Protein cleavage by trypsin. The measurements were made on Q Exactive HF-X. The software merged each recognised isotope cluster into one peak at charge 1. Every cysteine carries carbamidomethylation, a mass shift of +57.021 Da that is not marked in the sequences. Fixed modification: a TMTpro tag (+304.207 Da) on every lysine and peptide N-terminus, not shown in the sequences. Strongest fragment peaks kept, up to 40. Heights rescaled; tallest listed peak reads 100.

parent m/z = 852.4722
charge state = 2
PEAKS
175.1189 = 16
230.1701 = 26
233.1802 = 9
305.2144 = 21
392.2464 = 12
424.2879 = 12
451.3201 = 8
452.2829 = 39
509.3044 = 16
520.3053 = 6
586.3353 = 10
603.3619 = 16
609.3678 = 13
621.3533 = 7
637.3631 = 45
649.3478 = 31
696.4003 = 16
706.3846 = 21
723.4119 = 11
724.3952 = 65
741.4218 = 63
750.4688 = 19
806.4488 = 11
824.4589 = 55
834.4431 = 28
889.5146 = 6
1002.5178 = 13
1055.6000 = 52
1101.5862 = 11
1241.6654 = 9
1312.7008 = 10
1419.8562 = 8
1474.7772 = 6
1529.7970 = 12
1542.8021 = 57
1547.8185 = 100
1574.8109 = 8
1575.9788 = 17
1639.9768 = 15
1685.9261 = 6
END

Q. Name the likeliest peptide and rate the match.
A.
1. SAGEPGQAVPAFLR | 99%

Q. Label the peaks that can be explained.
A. 175.1189 = y1 | 603.3619 = y5 | 1055.6000 = y10 | 1241.6654 = y12 | 1312.7008 = y13 | 392.2464 = b1 | 520.3053 = b3 | 649.3478 = b4 | 1002.5178 = b8 | 1101.5862 = b9 | 586.3353 = y5-NH3 | 621.3533 = a4 | 305.2144 = whole tag

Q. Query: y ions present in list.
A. y1, y5, y10, y12 and y13.

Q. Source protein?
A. Factor VIII intron 22 protein-like (LOC103055690, A0A9F2R1S3), residues 45 to 58.

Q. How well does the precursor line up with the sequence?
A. Computed m/z 852.4736, giving -1.7 ppm error.

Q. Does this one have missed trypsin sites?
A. No.